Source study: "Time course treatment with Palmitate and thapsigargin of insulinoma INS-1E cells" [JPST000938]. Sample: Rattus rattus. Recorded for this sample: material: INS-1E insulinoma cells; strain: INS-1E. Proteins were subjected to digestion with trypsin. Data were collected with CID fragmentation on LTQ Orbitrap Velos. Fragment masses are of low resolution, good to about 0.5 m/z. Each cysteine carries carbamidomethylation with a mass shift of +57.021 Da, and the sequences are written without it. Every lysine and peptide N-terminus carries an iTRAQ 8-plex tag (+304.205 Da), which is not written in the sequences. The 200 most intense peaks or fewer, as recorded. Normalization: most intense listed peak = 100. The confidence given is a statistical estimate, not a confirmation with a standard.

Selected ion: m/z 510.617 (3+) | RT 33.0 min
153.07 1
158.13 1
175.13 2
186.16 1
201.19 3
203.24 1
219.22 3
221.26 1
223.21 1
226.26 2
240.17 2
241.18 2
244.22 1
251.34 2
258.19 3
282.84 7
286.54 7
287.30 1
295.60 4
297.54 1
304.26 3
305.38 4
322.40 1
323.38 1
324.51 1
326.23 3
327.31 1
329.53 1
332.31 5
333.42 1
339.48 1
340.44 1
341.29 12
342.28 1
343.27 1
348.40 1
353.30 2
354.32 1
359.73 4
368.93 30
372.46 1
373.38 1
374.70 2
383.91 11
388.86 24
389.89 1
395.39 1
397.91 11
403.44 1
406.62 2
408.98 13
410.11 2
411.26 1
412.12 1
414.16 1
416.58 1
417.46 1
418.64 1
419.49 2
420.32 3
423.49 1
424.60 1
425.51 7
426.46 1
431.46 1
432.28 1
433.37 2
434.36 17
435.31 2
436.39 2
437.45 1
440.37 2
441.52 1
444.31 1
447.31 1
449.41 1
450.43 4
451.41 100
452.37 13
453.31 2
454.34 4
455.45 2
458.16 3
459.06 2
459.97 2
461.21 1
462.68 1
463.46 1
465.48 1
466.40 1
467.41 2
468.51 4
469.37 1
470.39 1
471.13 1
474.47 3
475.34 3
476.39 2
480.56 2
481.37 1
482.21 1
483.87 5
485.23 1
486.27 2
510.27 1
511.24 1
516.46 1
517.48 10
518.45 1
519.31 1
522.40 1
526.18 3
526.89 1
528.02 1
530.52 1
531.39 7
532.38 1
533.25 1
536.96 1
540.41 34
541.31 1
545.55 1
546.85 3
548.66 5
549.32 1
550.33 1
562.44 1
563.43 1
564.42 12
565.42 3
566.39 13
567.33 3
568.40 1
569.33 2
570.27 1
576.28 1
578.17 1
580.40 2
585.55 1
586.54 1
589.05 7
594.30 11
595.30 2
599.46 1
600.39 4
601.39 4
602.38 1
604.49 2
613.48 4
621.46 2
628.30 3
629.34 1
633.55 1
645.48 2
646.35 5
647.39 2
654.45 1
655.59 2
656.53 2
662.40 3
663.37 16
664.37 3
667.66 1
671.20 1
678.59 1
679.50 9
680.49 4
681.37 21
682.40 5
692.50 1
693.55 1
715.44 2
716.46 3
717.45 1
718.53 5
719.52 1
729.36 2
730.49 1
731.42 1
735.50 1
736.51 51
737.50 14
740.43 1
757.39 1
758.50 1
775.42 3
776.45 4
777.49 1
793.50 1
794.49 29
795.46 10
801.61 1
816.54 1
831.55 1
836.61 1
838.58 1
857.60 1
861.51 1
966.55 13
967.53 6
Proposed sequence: ECSIN(deam)GLK
Posterior probability: 99%
Alternatives: none close
PTMs: deamidation on N5
Molecular formula: C51[13C]14H112N16[15N]2O21S
Theoretical neutral mass: 1528.8381 Da
Explained intensity: 58%
Bond coverage: 7 of 7
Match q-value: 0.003
From protein: Phospholipid-transporting ATPase (Atp11b, A0A8I6ATU1)
Explained peaks:
451.41 → y1
564.42 → y2
621.46 → y3
736.51 → y4
368.93 → y4^2+
425.51 → y5^2+
434.36 → b1
594.30 → b2
681.37 → b3
341.29 → b3^2+
794.49 → b4
397.91 → b4^2+
966.55 → b6
540.41 → b7^2+
604.49 → y3-NH3
663.37 → b3-H2O
776.45 → b4-H2O
388.86 → b4-H2O^2+
566.39 → a2
435.31 → b1 isotope
452.37 → y1 isotope
565.42 → y2 isotope
595.30 → b2 isotope
664.37 → b3-H2O isotope
682.40 → b3 isotope
737.50 → y4 isotope
777.49 → b4-H2O isotope
795.46 → b4 isotope
967.53 → b6 isotope